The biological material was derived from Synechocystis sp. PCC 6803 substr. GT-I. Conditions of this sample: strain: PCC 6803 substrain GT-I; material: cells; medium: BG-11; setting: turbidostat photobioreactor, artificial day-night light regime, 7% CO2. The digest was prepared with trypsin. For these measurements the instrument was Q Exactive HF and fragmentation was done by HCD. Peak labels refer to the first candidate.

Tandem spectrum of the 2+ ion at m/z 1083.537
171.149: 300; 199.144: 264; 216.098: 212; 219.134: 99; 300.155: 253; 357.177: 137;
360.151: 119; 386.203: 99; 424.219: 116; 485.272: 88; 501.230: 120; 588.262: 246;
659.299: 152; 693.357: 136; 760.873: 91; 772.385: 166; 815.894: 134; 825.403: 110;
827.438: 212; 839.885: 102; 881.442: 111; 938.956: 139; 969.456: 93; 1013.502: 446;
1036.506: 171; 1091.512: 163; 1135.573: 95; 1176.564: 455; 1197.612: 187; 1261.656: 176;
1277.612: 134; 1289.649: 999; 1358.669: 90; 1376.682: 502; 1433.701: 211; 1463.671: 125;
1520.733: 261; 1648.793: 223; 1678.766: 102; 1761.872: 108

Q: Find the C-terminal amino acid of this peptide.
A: S (serine).

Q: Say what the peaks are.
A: 219.13 = y2 +LS; 199.14 = b2 +VV; 485.27 = b5 +SQA; 827.44 = b8 +DAR; 1013.50 = b10 +GE; 1176.56 = b11 +Y; 1289.65 = b12 +L; 1376.68 = b13 +S; 1433.70 = b14 +G; 1520.73 = b15 +S; 760.87 = b15++; 1648.79 = b16 +Q; 1761.87 = b17 +L; 881.44 = b17++; 938.96 = b18++ +D; 772.39 = y8-H2O; 1135.57 = y11-H2O; 1358.67 = b13-H2O; 815.89 = b16-H2O++; 171.15 = a2; 1261.66 = a12; 216.10 = int(SQ); 300.16 = int(LDA); 357.18 = int(QLD); 360.15 = int(SGSQ); 386.20 = int(VSQA)

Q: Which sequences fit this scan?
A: VVSQADARGEYLSGSQLDALS
Match confidence: confident

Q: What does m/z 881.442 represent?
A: Ion b17++ is the peak at m/z 881.442: the first 17 residues (VVSQADARGEYLSGSQL), charge 2+.